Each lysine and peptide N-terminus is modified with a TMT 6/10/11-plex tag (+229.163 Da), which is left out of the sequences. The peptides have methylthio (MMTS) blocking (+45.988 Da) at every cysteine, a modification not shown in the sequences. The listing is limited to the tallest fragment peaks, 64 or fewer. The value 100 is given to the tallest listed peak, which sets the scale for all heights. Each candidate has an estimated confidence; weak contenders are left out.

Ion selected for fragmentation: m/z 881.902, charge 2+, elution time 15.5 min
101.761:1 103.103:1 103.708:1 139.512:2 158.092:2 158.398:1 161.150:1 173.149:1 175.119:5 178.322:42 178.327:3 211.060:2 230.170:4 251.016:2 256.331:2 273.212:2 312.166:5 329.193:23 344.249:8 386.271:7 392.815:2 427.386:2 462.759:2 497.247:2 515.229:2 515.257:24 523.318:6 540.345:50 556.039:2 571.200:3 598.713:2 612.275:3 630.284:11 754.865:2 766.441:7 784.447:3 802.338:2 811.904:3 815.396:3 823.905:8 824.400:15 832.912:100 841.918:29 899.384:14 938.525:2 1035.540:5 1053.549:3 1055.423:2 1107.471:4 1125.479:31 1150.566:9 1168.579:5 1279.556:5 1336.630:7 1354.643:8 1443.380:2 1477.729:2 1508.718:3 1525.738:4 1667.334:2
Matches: {"RAT[Phospho]PEPGDDGEPGR": "very strong"}
Modifications: phosphorylation on T3; Elemental formula: C66[13C]4H113N21[15N]O29P; Share of listed intensity explained: 64%; Bonds covered: 8 of 13; Stretches of unproven order: A2-T3, P4-E5, G7-D8, G10-E11, P12-G13
Interpreted peaks:
101.761 1 ?
103.103 1 ?
103.708 1 ?
139.512 2 ?
158.092 2 y1-NH3
158.398 1 ?
161.150 1 ?
173.149 1 ?
175.119 5 y1
178.322 42 ?
178.327 3 ?
211.060 2 ?
230.170 4 cleaved tag
251.016 2 ?
256.331 2 ?
273.212 2 ?
312.166 5 y3-NH3
329.193 23 y3
344.249 8 ?
386.271 7 b1
392.815 2 ?
427.386 2 ?
462.759 2 ?
497.247 2 y5-H2O
515.229 2 ?
515.257 24 y5
523.318 6 ?
540.345 50 b3-H3PO4
556.039 2 ?
571.200 3 int. PGDDGE
598.713 2 ?
612.275 3 y6-H2O
630.284 11 y6
754.865 2 ?
766.441 7 b5-H3PO4
784.447 3 ?
802.338 2 y8
811.904 3 ?
815.396 3 ?
823.905 8 ?
824.400 15 ?
832.912 100 p-H3PO4++
841.918 29 ?
899.384 14 y9
938.525 2 ?
1035.540 5 b8-H3PO4
1053.549 3 ?
1055.423 2 ?
1107.471 4 y11-H2O
1125.479 31 y11
1150.566 9 b9-H3PO4
1168.579 5 ?
1279.556 5 y13-H3PO4
1336.630 7 b11-H3PO4
1354.643 8 ?
1443.380 2 ?
1477.729 2 ?
1508.718 3 ?
1525.738 4 ?
1667.334 2 ?

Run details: The sample material stems from Mus musculus. Experimental condition: strain: C57BL/6J; material: quadriceps muscle; extract: TiO2 phosphopeptide enrichment (acetyl-lysine flow-through); sex: female; mixed groups: young, aged, aged + Corylin, pooled reference. Protease used: trypsin. Instrument = Orbitrap Fusion Lumos.